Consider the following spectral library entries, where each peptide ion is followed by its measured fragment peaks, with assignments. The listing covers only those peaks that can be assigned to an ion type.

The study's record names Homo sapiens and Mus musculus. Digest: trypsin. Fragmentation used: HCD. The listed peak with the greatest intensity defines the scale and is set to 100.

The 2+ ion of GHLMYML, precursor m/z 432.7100
104.05 (100.00) [imm M]
110.07 (22.53) [imm H]
132.10 (99.85) [y1+]
136.08 (81.84) [imm Y]
167.09 (9.81) [a2+]
195.09 (58.64) [b2+]
223.16 (5.18) [int HL-CO]
245.13 (5.64) [y2-H2O+]
251.15 (4.52) [int HL]
263.14 (10.33) [y2+]
280.17 (3.41) [a3+]
290.16 (5.20) [b3-H2O+]
308.17 (91.65) [b3+]
411.22 (9.40) [a4+]
439.21 (50.93) [b4+]
574.28 (27.47) [a5+]
602.28 (41.89) [b5+]
P(correct): 0.95